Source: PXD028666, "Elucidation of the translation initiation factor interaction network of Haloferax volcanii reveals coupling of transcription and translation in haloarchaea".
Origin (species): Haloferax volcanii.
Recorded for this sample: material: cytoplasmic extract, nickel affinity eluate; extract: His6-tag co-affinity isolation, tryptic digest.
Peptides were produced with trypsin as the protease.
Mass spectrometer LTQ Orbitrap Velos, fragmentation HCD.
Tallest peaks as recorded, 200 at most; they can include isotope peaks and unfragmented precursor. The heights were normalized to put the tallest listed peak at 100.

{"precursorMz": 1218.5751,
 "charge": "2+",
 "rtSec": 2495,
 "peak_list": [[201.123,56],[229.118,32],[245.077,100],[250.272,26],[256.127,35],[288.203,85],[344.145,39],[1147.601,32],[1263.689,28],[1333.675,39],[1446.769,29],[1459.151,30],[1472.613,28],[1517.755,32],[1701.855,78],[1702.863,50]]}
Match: DIDEFDPSAIADVTEGLTGSDLR
Match probability: 90%
Modifications: none
Formula: C103H162N26O42
Error: +0.7 ppm
Bonds covered: 8 of 22
Measured neutral mass: 2435.136 Da
Specificity: one end was not made by the enzyme
Order taken from the database: D1-I2, E4-D6, P7-S8, A11-D12, V13-D21, L22-R23
Assignments:
201.123  a2
229.118  b2
245.077  int(DE)
256.127  int(PSA)
288.203  y2
344.145  b3
1147.601  y11
1333.675  y13
1446.769  y14
1517.755  y15
1701.855  y17
1702.863  y17 isotope